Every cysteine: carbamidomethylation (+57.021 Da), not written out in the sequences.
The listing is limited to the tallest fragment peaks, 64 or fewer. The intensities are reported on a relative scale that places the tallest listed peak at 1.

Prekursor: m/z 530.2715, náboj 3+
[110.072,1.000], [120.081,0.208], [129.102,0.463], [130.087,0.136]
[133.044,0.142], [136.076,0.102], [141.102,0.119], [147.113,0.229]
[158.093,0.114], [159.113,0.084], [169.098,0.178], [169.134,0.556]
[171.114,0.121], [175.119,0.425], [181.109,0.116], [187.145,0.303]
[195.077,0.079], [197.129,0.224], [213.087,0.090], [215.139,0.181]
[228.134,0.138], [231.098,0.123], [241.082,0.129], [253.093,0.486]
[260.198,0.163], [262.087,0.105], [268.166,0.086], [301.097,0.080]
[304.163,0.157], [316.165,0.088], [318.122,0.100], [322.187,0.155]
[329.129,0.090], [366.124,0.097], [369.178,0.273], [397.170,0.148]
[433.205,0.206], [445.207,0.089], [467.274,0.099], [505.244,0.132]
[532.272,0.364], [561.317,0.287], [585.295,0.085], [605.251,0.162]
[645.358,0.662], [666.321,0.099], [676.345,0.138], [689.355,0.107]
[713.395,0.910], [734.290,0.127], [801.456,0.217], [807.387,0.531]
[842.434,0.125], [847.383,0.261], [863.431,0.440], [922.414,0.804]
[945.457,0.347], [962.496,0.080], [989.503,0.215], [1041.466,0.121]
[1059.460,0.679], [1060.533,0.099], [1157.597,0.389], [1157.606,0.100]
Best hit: LGTCPAFEPSRPEK [0.90]
Bonds covered: 7 of 13
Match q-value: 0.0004
Species: Sordaria macrospora
Neutral mass: 1587.793 Da
Order taken from the database: L1-G2, T3-C4, P9-E13
Identified fragments: 120.08 Imm-F; 129.10 y1-H2O; 130.09 y1-NH3; 133.04 Imm-C(cam); 147.11 y1; 171.11 b2; 713.40 y6; 842.43 y7; 989.50 y8; 1060.53 y9; 1157.60 y10

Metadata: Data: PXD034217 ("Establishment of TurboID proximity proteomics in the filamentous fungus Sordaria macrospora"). The sample was prepared from Sordaria macrospora. Proteins were proteolysed with trypsin. Mass spectrometer: Q Exactive HF. Fragment m/z values are singly charged equivalents where a charge could be assigned, and as recorded otherwise.